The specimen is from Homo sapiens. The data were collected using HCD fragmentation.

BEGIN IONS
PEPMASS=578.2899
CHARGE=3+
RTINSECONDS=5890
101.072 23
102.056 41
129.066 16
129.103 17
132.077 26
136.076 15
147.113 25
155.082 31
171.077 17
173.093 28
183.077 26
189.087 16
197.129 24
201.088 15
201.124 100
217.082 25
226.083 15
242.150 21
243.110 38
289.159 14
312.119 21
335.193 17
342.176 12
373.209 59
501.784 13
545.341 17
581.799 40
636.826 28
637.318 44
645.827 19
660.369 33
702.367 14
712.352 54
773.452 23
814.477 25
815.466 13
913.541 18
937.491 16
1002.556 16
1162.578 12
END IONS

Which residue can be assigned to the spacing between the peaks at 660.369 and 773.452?
Observed 113.083, residue mass 113.084, matched to leucine or isoleucine (L/I).

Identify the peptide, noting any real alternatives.
EAELQC[+57.0215]TQLDLERK
Posterior probability: 0.99

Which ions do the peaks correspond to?
- Q immonium, 101.072
- a1, 102.056
- y1-H2O, 129.103
- y1, 147.113
- a2, 173.093
- b2-H2O, 183.077
- b2, 201.088
- int. LQ, 242.150
- b3-H2O, 312.119
- y8 2+, 501.784
- y4, 545.341
- y9 2+, 581.799
- y10-H2O 2+, 636.826
- y10-NH3 2+, 637.318
- y10 2+, 645.827
- y5, 660.369
- y11 2+, 702.367
- y6, 773.452
- y8, 1002.556